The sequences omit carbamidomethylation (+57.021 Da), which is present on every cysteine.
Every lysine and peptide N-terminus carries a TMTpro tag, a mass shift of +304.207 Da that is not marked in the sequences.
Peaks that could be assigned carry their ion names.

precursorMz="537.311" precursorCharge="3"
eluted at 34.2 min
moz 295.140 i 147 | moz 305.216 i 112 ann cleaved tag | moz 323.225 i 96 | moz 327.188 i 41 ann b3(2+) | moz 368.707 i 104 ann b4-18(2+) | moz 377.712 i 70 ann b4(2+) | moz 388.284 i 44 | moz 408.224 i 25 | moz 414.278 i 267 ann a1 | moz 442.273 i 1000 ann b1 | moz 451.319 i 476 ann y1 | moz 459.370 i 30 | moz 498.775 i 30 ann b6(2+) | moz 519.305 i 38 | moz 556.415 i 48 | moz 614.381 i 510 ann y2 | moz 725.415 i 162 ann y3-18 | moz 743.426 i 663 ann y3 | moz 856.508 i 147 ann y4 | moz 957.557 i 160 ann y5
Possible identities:
  HPNTIEYK	very strong, 99%
Modified residues: only the fixed ones
Formula: C61[13C]14H118N14[15N]4O20
Bond coverage: 6 of 7
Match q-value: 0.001
Measured neutral mass: 1608.911 Da
Order not shown by the fragments: P2-N3

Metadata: The sample was sourced from Homo sapiens. Digestion: trypsin. Instrument: Q Exactive.